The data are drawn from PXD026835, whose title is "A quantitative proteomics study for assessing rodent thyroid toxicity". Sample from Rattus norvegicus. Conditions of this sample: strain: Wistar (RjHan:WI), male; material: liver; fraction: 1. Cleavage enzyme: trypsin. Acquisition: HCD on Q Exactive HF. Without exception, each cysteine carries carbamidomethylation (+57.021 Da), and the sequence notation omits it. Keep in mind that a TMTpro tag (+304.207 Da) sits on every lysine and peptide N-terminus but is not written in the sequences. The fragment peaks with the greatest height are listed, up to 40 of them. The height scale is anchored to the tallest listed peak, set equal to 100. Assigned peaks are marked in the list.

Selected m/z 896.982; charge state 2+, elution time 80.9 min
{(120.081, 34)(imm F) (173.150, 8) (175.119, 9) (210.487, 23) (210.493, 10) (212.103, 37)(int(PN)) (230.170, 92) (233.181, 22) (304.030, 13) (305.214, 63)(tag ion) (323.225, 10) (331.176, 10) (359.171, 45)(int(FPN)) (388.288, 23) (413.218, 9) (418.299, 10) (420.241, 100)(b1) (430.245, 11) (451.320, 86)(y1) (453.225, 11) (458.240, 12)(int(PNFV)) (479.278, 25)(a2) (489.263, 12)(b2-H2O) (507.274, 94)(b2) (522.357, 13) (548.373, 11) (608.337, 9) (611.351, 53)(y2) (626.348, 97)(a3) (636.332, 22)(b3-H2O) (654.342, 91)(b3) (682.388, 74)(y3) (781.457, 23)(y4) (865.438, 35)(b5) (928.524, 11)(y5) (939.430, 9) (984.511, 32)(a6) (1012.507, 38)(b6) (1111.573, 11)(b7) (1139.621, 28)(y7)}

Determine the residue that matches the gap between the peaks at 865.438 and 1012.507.
With a residue mass of 147.068, phenylalanine (F) matches the gap of 147.069.

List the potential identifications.
* DSFPNFVACK, probability 0.99